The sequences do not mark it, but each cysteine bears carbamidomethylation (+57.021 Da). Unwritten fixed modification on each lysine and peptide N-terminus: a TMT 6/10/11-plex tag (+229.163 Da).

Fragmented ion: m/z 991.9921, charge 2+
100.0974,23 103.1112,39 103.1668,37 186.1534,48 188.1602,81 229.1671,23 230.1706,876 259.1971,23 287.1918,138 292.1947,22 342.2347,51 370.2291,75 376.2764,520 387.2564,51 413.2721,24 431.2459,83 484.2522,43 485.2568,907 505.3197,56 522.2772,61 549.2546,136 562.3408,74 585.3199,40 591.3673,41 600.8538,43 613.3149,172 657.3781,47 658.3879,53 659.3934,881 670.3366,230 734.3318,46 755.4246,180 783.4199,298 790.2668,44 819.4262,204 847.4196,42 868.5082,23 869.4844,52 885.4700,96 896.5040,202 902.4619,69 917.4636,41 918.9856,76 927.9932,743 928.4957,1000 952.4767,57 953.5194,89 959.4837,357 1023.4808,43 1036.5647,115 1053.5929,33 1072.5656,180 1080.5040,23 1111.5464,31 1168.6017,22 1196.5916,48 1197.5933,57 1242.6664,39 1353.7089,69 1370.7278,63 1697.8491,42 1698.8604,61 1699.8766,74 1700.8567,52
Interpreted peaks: 376.2764 y(1) +K; 505.3197 y(2) +E; 562.3408 y(3) +G; 659.3934 y(4) +P; 819.4262 y(5) +C; 1023.4808 y(7) +GM[Oxidation]; 287.1918 b(1) +G; 549.2546 b(3) +M[Oxidation]D; 734.3318 b(5) +QG; 847.4196 b(6) +L; 902.4619 y(6)-CH4SO; 959.4837 y(7)-CH4SO; 1072.5656 y(8)-CH4SO; 1242.6664 y(10)-CH4SO; 1370.7278 y(11)-CH4SO; 370.2291 b(2)-CH4SO; 485.2568 b(3)-CH4SO; 613.3149 b(4)-CH4SO; 670.3366 b(5)-CH4SO; 783.4199 b(6)-CH4SO; 896.5040 b(7)-CH4SO; 259.1971 a(1); 230.1706 intact tag
Proposed peptide: GM[Oxidation]DQGLLGM[Oxidation]CPGEK (prob. 99%)
Modified residues: oxidation on M2 and oxidation on M9
Monoisotopic mass: 1981.9677 Da
Error: +1.0 ppm
Explained intensity: 59%
Bond coverage: 10 of 13
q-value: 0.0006
Protein match: Peptidyl-prolyl cis-trans isomerase FKBP10 (Fkbp10, Q61576)
Organism: Mus musculus
Observed mass: 1981.970 Da
Residues whose order the peaks leave open: M2-D3, Q4-G5, G8-M9

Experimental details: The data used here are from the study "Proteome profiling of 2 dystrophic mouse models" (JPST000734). organism=Mus musculus. Experimental condition: strain: C57BL/6 background; material: tibialis anterior muscle; health: mixed: healthy and Duchenne muscular dystrophy models; multiplexed genotypes: wild type, mdx, mdx52 (3 mice each); fraction: IEF fraction 37. Peptides were produced with trypsin as the protease. The instrument in this experiment was Q Exactive; ions were fragmented by HCD.